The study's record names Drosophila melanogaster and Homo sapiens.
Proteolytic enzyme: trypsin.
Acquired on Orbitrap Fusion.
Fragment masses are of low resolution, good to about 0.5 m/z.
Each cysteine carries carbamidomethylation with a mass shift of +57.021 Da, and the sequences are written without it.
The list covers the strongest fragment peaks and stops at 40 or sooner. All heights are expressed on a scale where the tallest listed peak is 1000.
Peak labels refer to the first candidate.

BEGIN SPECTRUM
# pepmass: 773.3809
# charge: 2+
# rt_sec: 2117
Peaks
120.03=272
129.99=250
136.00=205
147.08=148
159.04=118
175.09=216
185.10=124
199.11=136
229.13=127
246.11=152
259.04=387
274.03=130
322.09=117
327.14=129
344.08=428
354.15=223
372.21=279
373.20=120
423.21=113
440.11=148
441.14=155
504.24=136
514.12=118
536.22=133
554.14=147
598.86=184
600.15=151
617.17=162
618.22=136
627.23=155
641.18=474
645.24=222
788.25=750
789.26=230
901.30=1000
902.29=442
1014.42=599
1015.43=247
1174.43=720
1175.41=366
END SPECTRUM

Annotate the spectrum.
175.09 = y1, 322.09 = y2, 554.14 = y4, 641.18 = y5, 788.25 = y6, 901.30 = y7, 1014.42 = y8, 1174.43 = y9, 259.04 = b4, 372.21 = b5, 645.24 = b7, 536.22 = y4-18, 354.15 = b5-18, 514.12 = b6-18, 627.23 = b7-18, 344.08 = a5, 617.17 = a7, 120.03 = Imm-F, 789.26 = y6 isotope, 902.29 = y7 isotope, 1015.43 = y8 isotope, 1175.41 = y9 isotope

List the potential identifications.
- SGGGLCIIFSTMFR (confidence 99%)

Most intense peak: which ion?
Identity of m/z 901.30: y7 - the last 7 residues (IFSTMFR), charge 1+.